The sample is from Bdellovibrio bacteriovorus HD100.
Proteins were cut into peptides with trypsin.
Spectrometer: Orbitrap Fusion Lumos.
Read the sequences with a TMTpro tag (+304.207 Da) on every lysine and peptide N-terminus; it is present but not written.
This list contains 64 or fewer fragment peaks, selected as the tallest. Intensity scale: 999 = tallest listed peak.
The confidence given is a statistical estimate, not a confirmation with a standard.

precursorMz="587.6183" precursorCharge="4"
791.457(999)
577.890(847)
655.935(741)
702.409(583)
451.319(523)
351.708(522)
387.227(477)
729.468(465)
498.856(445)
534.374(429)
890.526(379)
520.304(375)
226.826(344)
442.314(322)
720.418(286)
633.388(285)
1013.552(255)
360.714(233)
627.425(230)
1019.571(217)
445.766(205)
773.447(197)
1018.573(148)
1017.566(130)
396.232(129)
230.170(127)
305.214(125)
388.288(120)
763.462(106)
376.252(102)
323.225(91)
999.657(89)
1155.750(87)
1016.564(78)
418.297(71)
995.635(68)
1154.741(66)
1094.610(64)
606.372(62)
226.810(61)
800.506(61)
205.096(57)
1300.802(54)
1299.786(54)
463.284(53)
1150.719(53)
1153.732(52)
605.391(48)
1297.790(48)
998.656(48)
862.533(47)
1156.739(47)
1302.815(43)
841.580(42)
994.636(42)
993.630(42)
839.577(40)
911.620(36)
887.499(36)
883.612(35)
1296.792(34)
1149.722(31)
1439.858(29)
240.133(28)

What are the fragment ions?
205.10 -> FG internal, 305.21 -> whole tag, 376.25 -> b(1), 442.31 -> y(2)^2, 451.32 -> y(1), 463.28 -> b(2), 498.86 -> y(3)^2, 520.30 -> b(3), 534.37 -> y(4)^2, 577.89 -> y(5)^2, 605.39 -> a(4), 627.43 -> y(6)^2, 633.39 -> b(4), 655.94 -> y(7)^2, 702.41 -> b(5)-H2O, 720.42 -> b(5), 729.47 -> y(8)^2, 763.46 -> a(6), 773.45 -> b(6)-H2O, 791.46 -> b(6), 862.53 -> a(7), 890.53 -> b(7), 1094.61 -> b(9)

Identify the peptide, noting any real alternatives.
ASGLSAVFGVSALKK
Estimated confidence: 99%

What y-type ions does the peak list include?
y1, y2, y3, y4, y5, y6, y7 and y8.

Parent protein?
Probable GTP-binding protein EngB (engB, Q6MPP2), residues 169 to 183.

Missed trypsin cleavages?
1, C-terminal to K14.

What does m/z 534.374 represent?
m/z 534.374 is y(4)^2: the last 4 residues (ALKK), charge 2+.